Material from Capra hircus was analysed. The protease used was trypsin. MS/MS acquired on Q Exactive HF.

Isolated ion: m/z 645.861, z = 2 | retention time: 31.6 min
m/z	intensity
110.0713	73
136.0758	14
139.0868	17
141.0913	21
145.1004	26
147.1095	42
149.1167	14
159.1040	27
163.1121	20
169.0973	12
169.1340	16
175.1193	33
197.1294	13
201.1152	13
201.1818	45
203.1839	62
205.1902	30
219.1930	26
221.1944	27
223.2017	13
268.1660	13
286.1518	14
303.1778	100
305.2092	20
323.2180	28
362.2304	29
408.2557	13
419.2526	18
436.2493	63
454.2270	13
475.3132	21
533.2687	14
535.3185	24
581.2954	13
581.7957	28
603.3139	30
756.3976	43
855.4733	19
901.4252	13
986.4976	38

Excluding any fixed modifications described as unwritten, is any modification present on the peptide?
The answer is yes: an iTRAQ 8-plex tag on the N-terminus.

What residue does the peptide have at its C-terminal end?
Arginine, written R.

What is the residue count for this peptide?
9 amino acid residues.

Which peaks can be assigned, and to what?
175.12 y1, 303.18 y2, 756.40 y7, 855.47 y8, 436.25 b1, 535.32 b2, 286.15 y2-NH3, 408.26 a1, 268.17 PVA internal, 454.23 PVAAD internal

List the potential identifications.
#1 [iTRAQ8plex]-MVPVAADQR [fairly confident]

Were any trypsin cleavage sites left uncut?
No missed cleavages.

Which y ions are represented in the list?
y1, y2, y7 and y8.

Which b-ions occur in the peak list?
b1 and b2.

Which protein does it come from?
Tenascin XB (A0A8C2S995), residues 1 to 9.